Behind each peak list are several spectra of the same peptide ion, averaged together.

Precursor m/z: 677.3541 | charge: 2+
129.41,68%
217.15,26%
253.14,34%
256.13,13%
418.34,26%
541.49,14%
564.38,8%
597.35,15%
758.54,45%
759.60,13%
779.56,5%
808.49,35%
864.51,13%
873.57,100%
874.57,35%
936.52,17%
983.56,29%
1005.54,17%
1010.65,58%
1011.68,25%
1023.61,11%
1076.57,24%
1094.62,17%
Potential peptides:
- DEVHDIVQSALK 99%
Mods: none
Share of listed intensity explained: 69%
Residues whose order the peaks leave open: D1-V3, I6-V7, L11-K12
Labelled peaks: a2 at 217.15; y4 at 418.34; y7 at 758.54; y7 13C at 759.60; b7 at 808.49; y8 at 873.57; y8 13C at 874.57; b8 at 936.52; b9-18 at 1005.54; y9 at 1010.65; y9 13C at 1011.68; b9 at 1023.61; b10-18 at 1076.57; b10 at 1094.62

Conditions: Sample: Zea mays. Fragmentation mode: HCD. MS2 resolution: low (0.5 m/z tolerance).